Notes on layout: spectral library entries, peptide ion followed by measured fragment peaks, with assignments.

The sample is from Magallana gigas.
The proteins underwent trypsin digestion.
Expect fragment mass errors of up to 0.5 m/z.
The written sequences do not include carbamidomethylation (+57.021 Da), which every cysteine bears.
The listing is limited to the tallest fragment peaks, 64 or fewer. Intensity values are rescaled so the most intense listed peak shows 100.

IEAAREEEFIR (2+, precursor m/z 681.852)
243.19 3 b2
435.30 16 y3
436.26 4 y3 13C
525.43 3
541.31 4 b5
560.94 100 y9^2
561.78 18
564.23 14 y4
565.26 5 y4 13C
566.34 4
601.67 8
616.45 3
620.70 5
621.54 3
625.58 3
632.51 3
642.53 2
647.41 4
652.05 2
652.81 4
658.23 4
660.92 5
664.14 13
665.08 8
666.15 3
668.06 8
670.30 22 b6
671.10 5
672.68 26 parent-18^2
673.47 29
674.43 3
693.43 7 y5
771.44 3
783.64 3
792.50 6
799.38 12 b7
800.44 6 b7 13C
805.41 3 y6-17
822.42 10 y6
823.48 5 y6 13C
833.42 2
843.36 2
848.60 3
849.51 4
879.52 2
918.26 3
923.08 2
928.37 20 b8
929.42 8 b8 13C
930.58 7
961.46 4 y7-17
962.51 3 y7-17 13C
963.43 3
1032.55 3 y8-17
1075.37 8 b9
1076.38 6 b9 13C
1103.44 7 y9-17
1104.41 3 y9-17 13C
1105.50 3
1160.47 4
1188.49 10 b10
1189.55 7 b10 13C
1190.56 5
1206.52 2
Conf.: 0.99

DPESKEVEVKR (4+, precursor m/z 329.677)
129.24 2
175.22 2 y1
185.20 3
201.82 28 y3^2
213.13 2 b2
248.11 2
251.31 2
253.21 1
264.42 1
271.21 1
279.43 2
290.18 1
294.70 5
296.31 2
297.09 2
299.25 4
300.63 6
301.34 27
303.70 33
304.92 3
306.20 29
307.27 1
309.64 1
310.84 13
312.27 4
313.47 1
314.30 2
315.02 4
315.87 5 y5^2
316.65 5
318.20 2
318.90 2
320.09 6
321.20 100
342.22 3 b3
343.04 1
356.68 1
362.83 18
366.70 2
368.92 11 y9^3
371.79 12
372.45 6
375.48 6
377.32 1
379.51 1
380.48 10 y6^2
381.52 3
382.98 2
389.16 1
395.09 2
401.03 45 y10^3
401.73 4
402.38 2
407.28 2
407.94 3
413.82 19
416.17 1
424.39 3
429.31 1
433.41 2
443.97 3
448.88 1
457.88 6
573.29 1
Conf.: 0.98

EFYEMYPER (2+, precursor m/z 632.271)
277.23 5 b2
293.31 8
401.31 100 y3
402.38 9 y3 13C
422.29 11 b3-18
424.26 6
492.14 6
494.33 10 y7^2
518.15 10
519.18 5
524.83 8
530.35 6
532.30 7
537.88 10
546.29 5 y4-18
551.17 41 b4-18
552.19 5 b4-18 13C
564.28 65 y4
565.25 21 y4 13C
569.26 8 b4
576.55 5
588.35 6
596.69 12
606.13 8
611.25 7
613.48 10
614.41 15
615.28 6
619.63 8
620.58 18
621.47 7
622.68 31
623.53 22
624.87 10
682.26 48 b5-18
683.29 8 b5-18 13C
690.35 5
695.39 35 y5
696.41 7 y5 13C
700.27 18 b5
701.29 6 b5 13C
716.39 6
717.38 5
723.78 7
731.59 6
732.53 5
733.44 6
745.49 10
746.48 6
747.64 6
749.78 6
796.52 5
824.36 22 y6
825.45 6 y6 13C
841.66 7
845.30 45 b6-18
846.35 22 b6-18 13C
847.29 6
863.35 16 b6
864.33 5 b6 13C
987.43 23 y7
988.45 11 y7 13C
1048.44 9
1049.50 6
Conf.: 0.99

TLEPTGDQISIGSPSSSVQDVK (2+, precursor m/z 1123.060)
371.23 2
489.33 2 y4
610.35 2
612.29 7
675.40 2 y6
714.50 3
723.42 5
762.46 4 y7
794.51 3
812.40 3
824.44 3 b8-18
842.52 3 b8
849.32 3 y8
867.27 6
920.52 3
937.44 7 b9-18
938.48 3
942.66 14 y19-18^2
944.50 2
946.50 35 y9
947.49 12 y9 13C
951.66 100 y19^2
952.58 2
955.45 17 b9
956.51 4 b9 13C
1007.23 4
1016.10 17 y20^2
1025.50 3 b10-17
1033.53 11 y10
1034.53 3 y10 13C
1042.39 3 b10
1043.48 3 b10 13C
1045.43 2
1072.55 3
1082.14 3
1090.52 69 y11
1091.55 18 y11 13C
1105.47 5
1137.56 8 b11-18
1138.63 2
1155.65 12 b11
1156.63 4 b11 13C
1194.68 3 b12-18
1203.60 9 y12
1204.58 6 y12 13C
1212.62 4 b12
1281.55 6 b13-18
1282.60 3
1290.65 43 y13
1291.69 15 y13 13C
1299.68 8 b13
1300.73 4 b13 13C
1378.60 16 b14-18
1379.79 8
1403.74 6 y14
1404.72 3 y14 13C
1507.76 2
1531.74 6 y15
1532.77 3 y15 13C
1646.91 2 y16
1656.80 2
1703.93 3 y17
1756.90 2 b18
1902.49 2
Conf.: 0.99